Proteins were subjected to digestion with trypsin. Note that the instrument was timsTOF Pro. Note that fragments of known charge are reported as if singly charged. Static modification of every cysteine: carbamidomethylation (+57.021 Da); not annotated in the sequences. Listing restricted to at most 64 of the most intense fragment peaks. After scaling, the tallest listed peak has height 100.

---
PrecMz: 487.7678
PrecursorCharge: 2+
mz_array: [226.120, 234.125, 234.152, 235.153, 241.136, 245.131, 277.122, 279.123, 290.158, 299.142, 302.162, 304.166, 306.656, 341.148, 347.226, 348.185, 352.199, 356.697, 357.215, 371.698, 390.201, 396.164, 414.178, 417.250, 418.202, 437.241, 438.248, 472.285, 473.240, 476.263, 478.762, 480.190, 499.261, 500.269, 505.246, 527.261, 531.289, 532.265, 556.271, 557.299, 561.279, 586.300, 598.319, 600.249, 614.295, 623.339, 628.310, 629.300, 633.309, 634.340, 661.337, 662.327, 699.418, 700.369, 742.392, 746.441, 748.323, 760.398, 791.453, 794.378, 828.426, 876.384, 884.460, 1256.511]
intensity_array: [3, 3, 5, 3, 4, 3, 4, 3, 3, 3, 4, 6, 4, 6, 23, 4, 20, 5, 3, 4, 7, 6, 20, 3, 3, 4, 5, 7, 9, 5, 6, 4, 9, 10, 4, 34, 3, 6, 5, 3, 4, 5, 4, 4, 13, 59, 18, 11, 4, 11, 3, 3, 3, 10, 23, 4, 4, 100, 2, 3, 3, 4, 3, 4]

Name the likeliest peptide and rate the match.
TLHFEISK
Probability correct: 0.99

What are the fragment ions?
241.136: b4-H2O++ | 347.226: y3 | 352.199: b3 | 371.698: y6-H2O++ | 390.201: internal FEI | 396.164: internal HFE-H2O | 414.178: internal HFE | 437.241: y7++ | 476.263: y4 | 478.762: prec-H2O++ | 499.261: b4 | 527.261: internal LHFE | 623.339: y5 | 628.310: b5 | 742.392: y6-H2O | 760.398: y6 | 828.426: b7

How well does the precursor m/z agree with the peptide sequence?
Theory gives m/z 487.7689; the error is then -2.3 ppm.

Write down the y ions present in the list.
y3, y4, y5, y6 and y7.